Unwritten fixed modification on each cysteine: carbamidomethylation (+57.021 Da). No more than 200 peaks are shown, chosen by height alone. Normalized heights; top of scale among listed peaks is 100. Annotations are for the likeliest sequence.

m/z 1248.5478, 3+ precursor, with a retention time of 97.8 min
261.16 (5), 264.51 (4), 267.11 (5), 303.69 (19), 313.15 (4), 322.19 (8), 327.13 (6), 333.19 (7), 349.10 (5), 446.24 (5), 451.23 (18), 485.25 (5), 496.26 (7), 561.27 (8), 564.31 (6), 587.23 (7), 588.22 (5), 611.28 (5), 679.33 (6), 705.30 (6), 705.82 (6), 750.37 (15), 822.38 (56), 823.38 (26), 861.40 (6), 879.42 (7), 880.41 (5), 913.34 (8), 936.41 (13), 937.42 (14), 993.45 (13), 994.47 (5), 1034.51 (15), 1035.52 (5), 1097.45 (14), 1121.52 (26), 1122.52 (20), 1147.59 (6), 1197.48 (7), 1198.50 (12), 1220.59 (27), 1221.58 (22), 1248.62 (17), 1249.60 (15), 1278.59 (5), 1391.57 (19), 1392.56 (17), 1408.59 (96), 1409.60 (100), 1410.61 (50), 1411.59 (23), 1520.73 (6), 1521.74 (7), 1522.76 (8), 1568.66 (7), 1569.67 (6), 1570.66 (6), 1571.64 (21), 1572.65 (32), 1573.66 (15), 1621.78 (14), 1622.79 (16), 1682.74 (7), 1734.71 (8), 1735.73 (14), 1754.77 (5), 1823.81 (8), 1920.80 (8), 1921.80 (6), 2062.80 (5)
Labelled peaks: 333.19 -> y2 +WK | 496.26 -> y3 +Y | 611.28 -> y4 +D | 822.38 -> y6 +PN | 937.42 -> y7 +N(deam) | 1097.45 -> y8 +C | 1198.50 -> y9 +T | 1409.60 -> y11 +PN | 705.30 -> y11(2+) | 1572.65 -> y12 +Y | 1735.73 -> y13 +Y | 1920.80 -> y15 +GQ | 322.19 -> b3 +LAH | 451.23 -> b4 +E | 564.31 -> b5 +I | 679.33 -> b6 +D | 750.37 -> b7 +A | 879.42 -> b8 +E | 993.45 -> b9 +N | 1121.52 -> b10 +Q | 561.27 -> b10(2+) | 1220.59 -> b11 +V | 1568.66 -> b14 +GCM | 1823.81 -> b17 +LAA | 1391.57 -> y11-H2O | 861.40 -> b8-H2O | 267.11 -> internal HE | 313.15 -> internal PNT | 327.13 -> internal N(deam)PN | 349.10 -> internal GCM | 823.38 -> y6 M+1 | 1122.52 -> b10 M+1 | 1221.58 -> b11 M+1 | 1392.56 -> y11-H2O M+1 | 1410.61 -> y11 M+1 | 1569.67 -> b14 M+1 | 1570.66 -> b14 M+2 | 1573.66 -> y12 M+1 | 1921.80 -> y15 M+1
Suggested sequence: LAHEIDAENQVGCMLAAGQYYPNTCN(deam)PNDYWK (prob. 70%); else LAHEIDAENQVGCMLAAGQYYPN(deam)TCNPNDYWK (prob. 10%); else LAHEIDAENQVGCMLAAGQYYPNTCNPNDYWK with an M+1 precursor (prob. 5%); else LAHEIDAENQVGCMLAAGQ(deam)YYPNTCNPNDYWK (prob. 5%)
From protein: 6-phospho-beta-glucosidase (ascB, Q8DU50); Precursor neutral mass: 3742.622 Da

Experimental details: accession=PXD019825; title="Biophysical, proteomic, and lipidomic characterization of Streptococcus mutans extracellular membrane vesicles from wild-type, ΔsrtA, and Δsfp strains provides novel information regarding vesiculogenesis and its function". Taxon: Streptococcus mutans serotype C. The digestion used trypsin. The data come from Q Exactive HF.